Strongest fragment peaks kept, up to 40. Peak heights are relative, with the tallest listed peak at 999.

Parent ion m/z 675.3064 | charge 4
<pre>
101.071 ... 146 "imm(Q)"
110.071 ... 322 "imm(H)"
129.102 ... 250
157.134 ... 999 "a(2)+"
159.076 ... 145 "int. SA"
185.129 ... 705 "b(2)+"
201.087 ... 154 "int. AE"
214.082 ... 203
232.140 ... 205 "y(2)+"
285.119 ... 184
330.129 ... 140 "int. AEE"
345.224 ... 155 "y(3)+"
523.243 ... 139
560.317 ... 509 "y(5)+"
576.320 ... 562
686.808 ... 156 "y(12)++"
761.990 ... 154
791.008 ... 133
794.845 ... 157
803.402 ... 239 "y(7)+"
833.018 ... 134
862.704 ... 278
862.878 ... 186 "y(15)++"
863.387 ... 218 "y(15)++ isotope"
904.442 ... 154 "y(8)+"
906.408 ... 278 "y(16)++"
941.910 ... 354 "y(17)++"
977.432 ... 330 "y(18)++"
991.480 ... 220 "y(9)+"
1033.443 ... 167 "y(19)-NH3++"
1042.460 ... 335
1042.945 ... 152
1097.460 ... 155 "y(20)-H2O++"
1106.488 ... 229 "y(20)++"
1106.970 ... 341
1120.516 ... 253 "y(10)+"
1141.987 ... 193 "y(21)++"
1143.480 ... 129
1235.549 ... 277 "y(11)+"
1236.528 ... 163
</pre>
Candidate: IAGSSAEEAASHSQHDESTQDSQIGR, probability 99%
PTMs: none; Monoisotopic mass: 2697.1863 Da; Error: +3.8 ppm; Intensity explained: 68%; Backbone bonds with an ion: 16 of 25; Neutral mass: 2697.196 Da; Order not shown by the fragments: I1-A2, G3-S5, H12-Q14, Q20-D21, S22-Q23, G25-R26

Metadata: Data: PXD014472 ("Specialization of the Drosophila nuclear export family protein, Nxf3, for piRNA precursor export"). The sample was prepared from Drosophila melanogaster. Conditions of this sample: strain: w1118; material: ovary; genotype: wild type (control); time: 3-5 days old; treatment: Nxf3 immunoprecipitation; extract: anti-Nxf3 immunoprecipitate, on-bead trypsin digest. Peptides were generated by digestion with trypsin. The peptide ions were fragmented by HCD; the mass spectrometer was Q Exactive HF.